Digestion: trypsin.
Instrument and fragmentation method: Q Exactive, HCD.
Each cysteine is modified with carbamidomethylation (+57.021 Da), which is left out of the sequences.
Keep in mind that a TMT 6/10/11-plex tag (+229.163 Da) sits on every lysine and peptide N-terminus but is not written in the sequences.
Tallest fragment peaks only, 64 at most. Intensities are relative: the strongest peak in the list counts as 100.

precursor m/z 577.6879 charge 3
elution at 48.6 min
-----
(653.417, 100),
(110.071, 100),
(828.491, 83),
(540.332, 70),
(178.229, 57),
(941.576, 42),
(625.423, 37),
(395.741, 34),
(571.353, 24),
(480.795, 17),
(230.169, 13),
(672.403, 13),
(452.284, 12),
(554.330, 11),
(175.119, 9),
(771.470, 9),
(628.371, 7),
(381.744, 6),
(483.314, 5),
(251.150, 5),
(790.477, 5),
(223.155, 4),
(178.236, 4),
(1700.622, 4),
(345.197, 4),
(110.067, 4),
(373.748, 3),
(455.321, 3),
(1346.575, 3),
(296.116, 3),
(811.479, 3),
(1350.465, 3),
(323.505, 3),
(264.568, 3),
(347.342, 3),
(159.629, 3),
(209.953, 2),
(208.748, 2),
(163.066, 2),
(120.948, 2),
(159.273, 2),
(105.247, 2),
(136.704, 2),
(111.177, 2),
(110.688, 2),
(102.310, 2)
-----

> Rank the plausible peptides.
* GPVGLHLGVTPSVLR (99%)

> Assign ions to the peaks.
H immonium	110.071
y1	175.119
int LH-CO	223.155
whole tag	230.169
int LH	251.150
b6^2	395.741
b7^2	452.284
a3	455.321
b8^2	480.795
b3	483.314
b4	540.332
y5-NH3	554.330
y5	571.353
a5	625.423
b5	653.417
y6	672.403
y7	771.470
b6	790.477
y8	828.491
y9	941.576

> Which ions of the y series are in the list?
y1, y5, y6, y7, y8 and y9.

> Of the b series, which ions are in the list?
b3, b4, b5, b6, b7 and b8.

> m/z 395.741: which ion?
m/z 395.741 is b6^2: the first 6 residues (GPVGLH), charge 2+.